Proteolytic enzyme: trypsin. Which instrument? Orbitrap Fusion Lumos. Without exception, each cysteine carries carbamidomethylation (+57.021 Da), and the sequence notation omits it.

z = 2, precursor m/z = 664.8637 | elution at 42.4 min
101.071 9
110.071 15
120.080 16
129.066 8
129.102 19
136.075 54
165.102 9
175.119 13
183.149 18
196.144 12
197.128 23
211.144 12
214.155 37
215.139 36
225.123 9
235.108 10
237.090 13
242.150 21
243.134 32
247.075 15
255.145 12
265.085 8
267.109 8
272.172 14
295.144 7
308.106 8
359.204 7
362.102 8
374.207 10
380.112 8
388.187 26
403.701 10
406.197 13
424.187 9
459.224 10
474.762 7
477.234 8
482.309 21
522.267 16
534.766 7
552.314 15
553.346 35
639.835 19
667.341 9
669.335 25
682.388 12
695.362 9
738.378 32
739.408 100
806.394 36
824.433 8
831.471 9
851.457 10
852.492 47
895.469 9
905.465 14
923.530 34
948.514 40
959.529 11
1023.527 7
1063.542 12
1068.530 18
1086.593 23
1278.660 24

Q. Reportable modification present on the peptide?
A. No modification to report.

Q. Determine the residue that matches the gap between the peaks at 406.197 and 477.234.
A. The interval measures 71.037 and matches alanine (A), residue mass 71.037.

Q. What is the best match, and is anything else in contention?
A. ELYALGEAPLPR (99%)

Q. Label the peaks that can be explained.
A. 136.075: Y immonium, 175.119: y1, 183.149: internal-PL-CO, 211.144: internal-PL, 215.139: a2, 225.123: b2-H2O, 235.108: internal-YA, 242.150: internal-ALG, 243.134: b2, 255.145: y2-NH3, 272.172: y2, 388.187: b3-H2O, 406.197: b3, 459.224: b4-H2O, 477.234: b4, 482.309: y4, 553.346: y5, 682.388: y6, 739.408: y7, 852.492: y8, 923.530: y9, 1086.593: y10

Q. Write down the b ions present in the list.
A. b2, b3 and b4.

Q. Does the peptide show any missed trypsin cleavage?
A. None present.